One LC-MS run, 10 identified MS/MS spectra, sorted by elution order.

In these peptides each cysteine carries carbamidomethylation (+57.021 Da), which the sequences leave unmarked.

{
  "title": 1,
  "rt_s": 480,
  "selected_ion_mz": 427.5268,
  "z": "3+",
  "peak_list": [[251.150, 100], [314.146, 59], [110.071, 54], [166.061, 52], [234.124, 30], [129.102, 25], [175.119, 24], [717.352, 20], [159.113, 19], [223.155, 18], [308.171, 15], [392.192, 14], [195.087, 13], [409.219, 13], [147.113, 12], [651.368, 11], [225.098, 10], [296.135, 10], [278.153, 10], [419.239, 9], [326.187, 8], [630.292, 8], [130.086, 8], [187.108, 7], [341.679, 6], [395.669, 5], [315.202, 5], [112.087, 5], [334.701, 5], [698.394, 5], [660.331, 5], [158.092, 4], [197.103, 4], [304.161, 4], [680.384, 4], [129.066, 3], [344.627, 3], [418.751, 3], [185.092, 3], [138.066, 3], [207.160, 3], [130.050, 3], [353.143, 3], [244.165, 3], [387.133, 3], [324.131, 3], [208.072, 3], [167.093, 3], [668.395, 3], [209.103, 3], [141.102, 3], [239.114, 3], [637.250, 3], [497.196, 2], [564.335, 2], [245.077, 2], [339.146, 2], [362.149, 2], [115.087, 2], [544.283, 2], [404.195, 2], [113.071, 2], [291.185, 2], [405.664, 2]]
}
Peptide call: KKEEEDEDMK, 0.90
Mods: none
Protein's organism: Bos taurus
Ion assignments: 129.10 b2^2, 130.09 y1-NH3, 147.11 y1, 278.15 y2, 637.25 y5

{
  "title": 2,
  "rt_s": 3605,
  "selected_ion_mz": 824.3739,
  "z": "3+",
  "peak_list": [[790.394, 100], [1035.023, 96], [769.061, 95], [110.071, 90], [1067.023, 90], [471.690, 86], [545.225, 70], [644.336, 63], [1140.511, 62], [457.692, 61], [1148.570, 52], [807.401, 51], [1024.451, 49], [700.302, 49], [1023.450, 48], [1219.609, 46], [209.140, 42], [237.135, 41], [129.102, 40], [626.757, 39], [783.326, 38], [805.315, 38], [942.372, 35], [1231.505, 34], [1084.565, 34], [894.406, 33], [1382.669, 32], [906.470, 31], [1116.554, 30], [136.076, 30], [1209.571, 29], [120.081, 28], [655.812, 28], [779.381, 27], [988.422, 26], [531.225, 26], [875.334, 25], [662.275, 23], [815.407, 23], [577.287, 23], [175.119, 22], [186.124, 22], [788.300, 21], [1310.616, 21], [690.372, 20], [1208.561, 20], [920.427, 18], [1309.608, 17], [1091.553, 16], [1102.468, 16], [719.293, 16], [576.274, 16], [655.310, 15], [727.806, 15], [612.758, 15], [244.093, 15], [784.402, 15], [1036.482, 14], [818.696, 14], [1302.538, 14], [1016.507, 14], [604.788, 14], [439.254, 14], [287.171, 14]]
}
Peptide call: TREEECHFYAGGQVYPGEVSR, 0.99
Mods: only the fixed ones
Protein's organism: Bos taurus
Ion assignments: 110.07 Imm-H, 120.08 Imm-F, 136.08 Imm-Y, 175.12 y1, 471.69 b7^2, 545.23 b8^2, 626.76 b9^2, 644.34 y6, 662.28 b10^2, 719.29 b12^2, 783.33 b13^2, 805.32 b6, 807.40 y7, 818.70 prec-NH3^3, 906.47 y8, 942.37 b7, 1091.55 y10, 1148.57 y11, 1219.61 y12, 1382.67 y13

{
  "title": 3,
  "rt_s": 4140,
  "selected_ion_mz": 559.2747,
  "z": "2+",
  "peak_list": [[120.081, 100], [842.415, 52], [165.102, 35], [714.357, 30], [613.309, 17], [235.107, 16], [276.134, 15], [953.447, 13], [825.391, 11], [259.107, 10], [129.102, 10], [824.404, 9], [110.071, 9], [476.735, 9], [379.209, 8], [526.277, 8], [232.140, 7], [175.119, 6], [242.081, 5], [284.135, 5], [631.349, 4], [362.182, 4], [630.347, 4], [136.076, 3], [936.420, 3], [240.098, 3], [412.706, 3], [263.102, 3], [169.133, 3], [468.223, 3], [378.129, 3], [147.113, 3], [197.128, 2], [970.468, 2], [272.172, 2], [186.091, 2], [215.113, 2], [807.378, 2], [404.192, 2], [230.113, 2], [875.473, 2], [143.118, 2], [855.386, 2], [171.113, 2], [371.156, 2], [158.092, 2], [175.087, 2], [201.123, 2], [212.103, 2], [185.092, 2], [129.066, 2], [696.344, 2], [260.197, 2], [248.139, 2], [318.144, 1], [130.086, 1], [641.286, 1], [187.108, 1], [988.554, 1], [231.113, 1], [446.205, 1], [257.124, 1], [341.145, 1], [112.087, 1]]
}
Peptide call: FQQTSFFGR, 0.99
Mods: none
Protein's organism: Bos taurus
Ion assignments: 112.09 Imm-R-NH3, 120.08 Imm-F, 158.09 y1-NH3, 175.12 y1, 212.10 int(QT-H2O), 215.11 y2-NH3, 230.11 int(QT), 232.14 y2, 235.11 int(SF), 248.14 a2, 257.12 int(QQ), 259.11 b2-NH3, 276.13 b2, 362.18 y3-NH3, 379.21 y3, 404.19 b3, 412.71 y7-H2O^2, 476.74 y8-H2O^2, 526.28 y4, 613.31 y5, 696.34 y6-H2O, 714.36 y6, 824.40 y7-H2O, 825.39 y7-NH3, 842.42 y7, 953.45 y8-NH3, 970.47 y8

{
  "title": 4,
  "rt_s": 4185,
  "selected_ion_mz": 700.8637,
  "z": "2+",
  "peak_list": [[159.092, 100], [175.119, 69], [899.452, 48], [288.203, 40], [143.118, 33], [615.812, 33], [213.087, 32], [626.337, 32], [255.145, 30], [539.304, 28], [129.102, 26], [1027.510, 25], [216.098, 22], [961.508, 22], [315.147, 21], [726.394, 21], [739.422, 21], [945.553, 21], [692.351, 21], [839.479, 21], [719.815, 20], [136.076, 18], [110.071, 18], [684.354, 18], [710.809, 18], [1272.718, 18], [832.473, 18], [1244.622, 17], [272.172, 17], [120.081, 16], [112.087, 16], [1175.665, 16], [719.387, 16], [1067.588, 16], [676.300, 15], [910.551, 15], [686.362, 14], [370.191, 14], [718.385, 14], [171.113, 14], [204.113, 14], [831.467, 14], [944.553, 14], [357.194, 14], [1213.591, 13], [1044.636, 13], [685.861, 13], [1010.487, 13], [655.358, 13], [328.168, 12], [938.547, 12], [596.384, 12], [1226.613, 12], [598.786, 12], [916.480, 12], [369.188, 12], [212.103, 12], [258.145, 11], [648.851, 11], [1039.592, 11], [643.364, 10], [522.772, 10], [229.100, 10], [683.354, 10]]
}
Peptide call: GIWQCLSPQRR, 0.99
Mods: only the fixed ones
Protein's organism: Bos taurus
Ion assignments: 112.09 Imm-R-NH3, 143.12 a2, 159.09 Imm-W, 171.11 b2, 175.12 y1, 357.19 b3, 522.77 y8^2, 539.30 y4-NH3, 615.81 y9^2, 626.34 y5-NH3, 643.36 y5, 692.35 prec-NH3^2, 739.42 y6-NH3, 899.45 y7-NH3, 916.48 y7, 1027.51 y8-NH3, 1213.59 y9-NH3, 1226.61 b10

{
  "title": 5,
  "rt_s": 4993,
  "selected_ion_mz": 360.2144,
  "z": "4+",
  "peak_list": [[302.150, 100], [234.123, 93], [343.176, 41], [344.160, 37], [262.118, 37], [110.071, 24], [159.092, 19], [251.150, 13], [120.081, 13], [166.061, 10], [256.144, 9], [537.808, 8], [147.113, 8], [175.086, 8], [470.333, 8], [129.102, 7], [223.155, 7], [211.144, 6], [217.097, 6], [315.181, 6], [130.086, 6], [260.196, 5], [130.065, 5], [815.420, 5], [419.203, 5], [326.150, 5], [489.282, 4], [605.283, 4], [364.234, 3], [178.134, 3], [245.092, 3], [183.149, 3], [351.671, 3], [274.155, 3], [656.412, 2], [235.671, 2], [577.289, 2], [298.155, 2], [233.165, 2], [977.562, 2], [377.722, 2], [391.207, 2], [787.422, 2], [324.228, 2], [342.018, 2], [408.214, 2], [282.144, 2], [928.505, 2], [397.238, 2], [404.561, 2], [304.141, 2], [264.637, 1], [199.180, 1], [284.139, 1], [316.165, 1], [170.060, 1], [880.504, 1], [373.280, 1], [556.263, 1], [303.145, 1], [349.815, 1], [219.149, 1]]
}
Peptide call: LLHPPSHWPLIK, 0.99
Mods: none
Protein's organism: Bos taurus
Ion assignments: 110.07 Imm-H, 129.10 y1-H2O, 130.09 y1-NH3, 147.11 y1, 159.09 Imm-W, 199.18 a2, 235.67 y4^2, 260.20 y2, 364.23 b3, 373.28 y3, 397.24 y6^2, 404.56 y10^3, 470.33 y4, 489.28 y8^2, 537.81 y9^2, 656.41 y5, 880.50 y7, 977.56 y8

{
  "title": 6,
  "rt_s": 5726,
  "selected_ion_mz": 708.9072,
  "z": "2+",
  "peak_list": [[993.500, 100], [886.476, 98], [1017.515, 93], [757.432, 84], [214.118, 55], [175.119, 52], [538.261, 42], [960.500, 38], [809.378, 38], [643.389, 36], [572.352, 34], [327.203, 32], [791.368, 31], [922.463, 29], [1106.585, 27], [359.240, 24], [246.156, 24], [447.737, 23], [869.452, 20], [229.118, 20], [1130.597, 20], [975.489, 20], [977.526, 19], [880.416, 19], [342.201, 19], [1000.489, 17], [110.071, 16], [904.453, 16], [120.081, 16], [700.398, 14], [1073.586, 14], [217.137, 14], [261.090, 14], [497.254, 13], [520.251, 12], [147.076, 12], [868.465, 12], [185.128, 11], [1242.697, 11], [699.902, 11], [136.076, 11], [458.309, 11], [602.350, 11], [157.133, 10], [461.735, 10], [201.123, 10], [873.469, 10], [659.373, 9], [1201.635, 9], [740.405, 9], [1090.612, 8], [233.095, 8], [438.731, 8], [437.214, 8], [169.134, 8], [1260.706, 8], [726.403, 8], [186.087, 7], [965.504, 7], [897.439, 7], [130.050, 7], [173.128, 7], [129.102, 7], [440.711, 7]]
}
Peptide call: VNLISFANNLRR, 0.90
Mods: none
Ion assignments: 120.08 Imm-F, 175.12 y1, 214.12 b2, 327.20 b3, 602.35 y10^2, 659.37 y11^2, 699.90 prec-H2O^2, 700.40 prec-NH3^2, 726.40 y6-NH3, 873.47 y7-NH3, 960.50 y8-NH3, 977.53 y8, 1073.59 y9-NH3, 1090.61 y9, 1242.70 b11

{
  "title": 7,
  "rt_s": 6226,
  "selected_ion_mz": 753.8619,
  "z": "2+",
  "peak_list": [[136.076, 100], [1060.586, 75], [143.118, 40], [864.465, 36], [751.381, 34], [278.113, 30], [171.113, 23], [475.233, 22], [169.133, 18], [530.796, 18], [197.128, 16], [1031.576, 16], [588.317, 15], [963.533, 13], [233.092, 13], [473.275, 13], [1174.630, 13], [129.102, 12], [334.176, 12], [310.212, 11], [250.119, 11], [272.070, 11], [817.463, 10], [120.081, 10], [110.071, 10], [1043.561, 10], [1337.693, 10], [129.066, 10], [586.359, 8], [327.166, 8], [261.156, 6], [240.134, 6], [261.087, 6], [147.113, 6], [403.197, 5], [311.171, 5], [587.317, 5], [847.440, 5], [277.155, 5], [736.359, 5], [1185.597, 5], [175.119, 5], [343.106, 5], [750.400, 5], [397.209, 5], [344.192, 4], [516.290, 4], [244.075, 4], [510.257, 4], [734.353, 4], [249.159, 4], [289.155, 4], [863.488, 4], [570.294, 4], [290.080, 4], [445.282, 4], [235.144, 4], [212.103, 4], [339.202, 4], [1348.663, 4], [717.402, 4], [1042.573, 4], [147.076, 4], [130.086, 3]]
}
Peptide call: ECADPALDFLVEK, 0.90
Mods: only the fixed ones
Protein's organism: Bos taurus
Ion assignments: 120.08 Imm-F, 129.10 y1-H2O, 130.09 y1-NH3, 147.11 y1, 272.07 b2-H2O, 290.08 b2, 343.11 b3-H2O, 516.29 y9^2, 750.40 y6, 863.49 y7, 1031.58 y9

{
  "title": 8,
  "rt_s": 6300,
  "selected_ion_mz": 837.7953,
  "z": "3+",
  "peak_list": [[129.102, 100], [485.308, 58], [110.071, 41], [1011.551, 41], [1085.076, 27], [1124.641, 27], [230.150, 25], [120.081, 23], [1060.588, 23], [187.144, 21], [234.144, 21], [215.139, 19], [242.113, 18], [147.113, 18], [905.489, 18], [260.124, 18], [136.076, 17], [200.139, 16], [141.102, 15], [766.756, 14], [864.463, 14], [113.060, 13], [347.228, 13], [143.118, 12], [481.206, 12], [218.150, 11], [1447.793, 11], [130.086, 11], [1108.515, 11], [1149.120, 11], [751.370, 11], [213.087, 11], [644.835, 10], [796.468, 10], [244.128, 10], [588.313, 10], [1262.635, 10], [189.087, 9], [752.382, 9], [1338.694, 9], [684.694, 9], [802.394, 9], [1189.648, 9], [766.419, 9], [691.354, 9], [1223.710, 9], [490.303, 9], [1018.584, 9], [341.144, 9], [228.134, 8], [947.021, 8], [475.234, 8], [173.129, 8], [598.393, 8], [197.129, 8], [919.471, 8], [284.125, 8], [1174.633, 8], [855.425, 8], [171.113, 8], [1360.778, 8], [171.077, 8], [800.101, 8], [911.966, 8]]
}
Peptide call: ITKFENAFLSHVISQHQALLSK, 0.99
Mods: none
Protein's organism: Bos taurus
Ion assignments: 110.07 Imm-H, 120.08 Imm-F, 129.10 y1-H2O, 130.09 y1-NH3, 147.11 y1, 187.14 a2, 197.13 b2-H2O, 215.14 b2, 234.14 y2, 347.23 y3, 490.30 b4, 644.84 b11^2, 766.42 y20^3, 766.76 y20^3 iso1, 796.47 y7, 800.10 y21^3, 947.02 y17^2, 1011.55 y9, 1085.08 y19^2, 1124.64 y10, 1149.12 y20^2, 1174.63 b21-NH3^2, 1223.71 y11, 1360.78 y12, 1447.79 y13

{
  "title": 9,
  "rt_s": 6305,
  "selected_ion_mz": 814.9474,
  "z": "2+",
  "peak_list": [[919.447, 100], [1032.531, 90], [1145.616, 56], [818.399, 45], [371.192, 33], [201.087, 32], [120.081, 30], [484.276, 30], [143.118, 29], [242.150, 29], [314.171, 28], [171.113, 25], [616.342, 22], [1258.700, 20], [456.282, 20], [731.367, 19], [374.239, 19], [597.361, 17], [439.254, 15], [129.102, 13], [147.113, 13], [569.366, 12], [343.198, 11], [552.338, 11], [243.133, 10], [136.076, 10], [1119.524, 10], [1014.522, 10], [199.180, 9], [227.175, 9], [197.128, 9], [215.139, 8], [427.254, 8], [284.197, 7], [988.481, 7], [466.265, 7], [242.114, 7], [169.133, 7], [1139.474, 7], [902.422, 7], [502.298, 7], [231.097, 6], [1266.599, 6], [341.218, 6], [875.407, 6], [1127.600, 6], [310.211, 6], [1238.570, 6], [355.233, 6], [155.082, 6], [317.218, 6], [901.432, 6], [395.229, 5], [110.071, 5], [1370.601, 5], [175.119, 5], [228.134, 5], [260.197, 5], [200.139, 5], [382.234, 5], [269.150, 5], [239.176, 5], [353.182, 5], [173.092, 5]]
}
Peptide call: GIAELLLTSDNQGGLK, 0.99
Mods: none
Protein's organism: Bos taurus
Ion assignments: 129.10 y1-H2O, 143.12 a2, 147.11 y1, 171.11 b2, 173.09 int(AE-CO), 197.13 int(LT-H2O), 199.18 int(LL-CO), 201.09 int(AE), 215.14 int(LT), 227.18 int(LL), 228.13 int(GGL), 242.15 b3, 243.13 int(EL), 260.20 y2, 314.17 int(IAE), 317.22 y3, 343.20 a4, 353.18 b4-H2O, 371.19 b4, 374.24 y4, 427.25 int(IAEL), 456.28 a5, 466.27 b5-H2O, 484.28 b5, 502.30 y5, 569.37 a6, 597.36 b6, 616.34 y6, 731.37 y7, 818.40 y8, 901.43 y9-H2O, 902.42 y9-NH3, 919.45 y9, 1014.52 y10-H2O, 1032.53 y10, 1127.60 b11, 1145.62 y11, 1258.70 y12

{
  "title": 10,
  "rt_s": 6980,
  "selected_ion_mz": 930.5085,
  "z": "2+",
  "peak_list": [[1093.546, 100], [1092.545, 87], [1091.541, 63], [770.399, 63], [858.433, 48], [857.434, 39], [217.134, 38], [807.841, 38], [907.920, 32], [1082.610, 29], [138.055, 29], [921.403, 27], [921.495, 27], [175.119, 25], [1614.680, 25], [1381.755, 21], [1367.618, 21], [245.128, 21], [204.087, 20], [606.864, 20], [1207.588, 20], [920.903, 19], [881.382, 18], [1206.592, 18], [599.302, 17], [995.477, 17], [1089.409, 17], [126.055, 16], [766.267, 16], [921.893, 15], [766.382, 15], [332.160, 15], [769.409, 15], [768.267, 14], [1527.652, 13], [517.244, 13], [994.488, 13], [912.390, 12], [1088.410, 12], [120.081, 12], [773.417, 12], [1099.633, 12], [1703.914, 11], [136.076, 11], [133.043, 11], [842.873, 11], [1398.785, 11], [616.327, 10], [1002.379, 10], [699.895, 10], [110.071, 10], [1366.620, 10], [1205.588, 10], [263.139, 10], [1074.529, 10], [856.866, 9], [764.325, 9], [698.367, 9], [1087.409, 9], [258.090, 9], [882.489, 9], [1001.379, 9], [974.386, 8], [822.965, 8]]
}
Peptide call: AGSVFGEISLLAVGGGNRR, 0.90
Mods: none
Ion assignments: 120.08 Imm-F, 175.12 y1, 599.30 y6-NH3, 606.86 y12^2, 616.33 y6, 698.37 y7-NH3, 699.90 y14^2, 769.41 y8-NH3, 822.97 y16^2, 882.49 y9-NH3, 921.50 prec-H2O^2, 1082.61 y11-NH3, 1099.63 y11, 1381.76 y14-NH3, 1398.79 y14

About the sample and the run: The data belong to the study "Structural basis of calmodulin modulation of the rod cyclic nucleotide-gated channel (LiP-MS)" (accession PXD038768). The sample was taken from Bos taurus. Sample conditions: material: rod outer segment membranes. enzyme=trypsin. Measured on Orbitrap Exploris 480 (HCD).